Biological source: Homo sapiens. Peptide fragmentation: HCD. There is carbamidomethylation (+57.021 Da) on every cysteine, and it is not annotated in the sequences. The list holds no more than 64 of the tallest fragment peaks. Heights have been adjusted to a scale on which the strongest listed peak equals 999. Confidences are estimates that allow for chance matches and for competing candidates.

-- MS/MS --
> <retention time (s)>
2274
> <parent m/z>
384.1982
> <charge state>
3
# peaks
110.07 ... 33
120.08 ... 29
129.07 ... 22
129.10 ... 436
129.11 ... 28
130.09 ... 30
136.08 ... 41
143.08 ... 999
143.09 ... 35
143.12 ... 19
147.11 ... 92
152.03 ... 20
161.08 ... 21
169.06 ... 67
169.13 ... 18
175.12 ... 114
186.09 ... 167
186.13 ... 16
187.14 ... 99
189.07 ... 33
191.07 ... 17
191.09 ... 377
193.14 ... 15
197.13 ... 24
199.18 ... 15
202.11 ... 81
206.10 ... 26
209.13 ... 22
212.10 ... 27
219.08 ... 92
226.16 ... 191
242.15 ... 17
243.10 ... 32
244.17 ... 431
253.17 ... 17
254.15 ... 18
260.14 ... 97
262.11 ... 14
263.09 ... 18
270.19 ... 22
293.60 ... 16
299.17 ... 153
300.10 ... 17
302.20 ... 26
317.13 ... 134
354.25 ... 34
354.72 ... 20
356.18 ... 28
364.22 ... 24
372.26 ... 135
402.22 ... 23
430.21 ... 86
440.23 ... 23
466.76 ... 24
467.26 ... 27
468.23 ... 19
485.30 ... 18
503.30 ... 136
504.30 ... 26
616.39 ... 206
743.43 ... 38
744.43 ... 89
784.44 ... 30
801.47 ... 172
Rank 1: SMMGQLMKPK - 0.99
From protein: RuvB-like 1 (RUVBL1, Q9Y265)
Residues: 258-267
Species: Homo sapiens
Precursor neutral mass: 1149.573 Da
Residues the ladder does not order: S1-M2, G4-Q5
Peak labels:
129.10	y1-H2O
244.17	y2
191.09	a2
616.39	y5
226.16	y2-H2O
801.47	y7
299.17	internal-GQL
503.30	y4
372.26	y3
317.13	internal-MGQ
219.08	b2
147.11	y1
430.21	internal-MGQL
354.25	y3-H2O
130.09	y1-NH3
784.44	y7-NH3
467.26	y8^2+i
466.76	y8^2
364.22	y6-NH3^2